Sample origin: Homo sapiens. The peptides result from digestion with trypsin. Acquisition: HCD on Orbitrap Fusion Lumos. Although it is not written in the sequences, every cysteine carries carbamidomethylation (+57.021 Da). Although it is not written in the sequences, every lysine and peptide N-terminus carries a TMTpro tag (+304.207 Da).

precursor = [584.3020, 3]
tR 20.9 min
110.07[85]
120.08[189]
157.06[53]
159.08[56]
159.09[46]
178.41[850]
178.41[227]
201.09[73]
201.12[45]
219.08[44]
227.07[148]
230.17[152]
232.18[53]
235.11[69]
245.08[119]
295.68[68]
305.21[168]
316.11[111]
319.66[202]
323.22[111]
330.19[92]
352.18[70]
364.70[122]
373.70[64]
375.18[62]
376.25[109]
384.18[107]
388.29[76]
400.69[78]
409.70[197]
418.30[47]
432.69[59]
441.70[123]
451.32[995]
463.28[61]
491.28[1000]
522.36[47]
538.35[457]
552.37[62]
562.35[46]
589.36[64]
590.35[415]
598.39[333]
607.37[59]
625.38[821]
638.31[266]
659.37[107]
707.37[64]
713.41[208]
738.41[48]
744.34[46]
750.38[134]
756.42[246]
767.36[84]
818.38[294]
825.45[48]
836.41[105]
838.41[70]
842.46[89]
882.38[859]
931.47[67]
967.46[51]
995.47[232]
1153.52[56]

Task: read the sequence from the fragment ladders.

Taking the precursor at m/z 584.3020 with its charge of 3+, we get a neutral mass of 1749.884 Da.

In the y series, reading runs from the C-terminus and begins at water plus a proton (19.018):
y1 451.32: +432.30 = K(+304.21)
y2 538.35: +87.03 = S
y3 625.38: +87.03 = S
y4 756.42: +131.04 = M
Subtract the last y ion from the whole peptide (MH+): 994.47 = an unread stretch

The b series is read from the N-terminus and starts from a proton (1.007):
b1 376.25: +375.24 = A with the terminal +304.21
b2 491.28: +115.03 = D
b3 638.31: +147.03 = M(+15.99)
b4 767.36: +129.05 = E
b5 882.38: +115.02 = D
b6 995.47: +113.09 = L/I

The spectrum is assigned to ADM(+15.99)EDLMSSK, calculated mass 1749.877 Da. The mass differences alone cannot distinguish L from I.

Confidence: very high
Marked peaks: int(MS) (219.08); int(ED-H2O) (227.07); int(ED) (245.08); cleaved tag (305.21); b1 (376.25); y1 (451.32); a2 (463.28); b2 (491.28); y2 (538.35); y3-H2O (607.37); y3 (625.38); b3 (638.31); y4-H2O (738.41); y4 (756.42); b4 (767.36); b5-CH4SO (818.38); b5 (882.38); b6-CH4SO (931.47); b6 (995.47)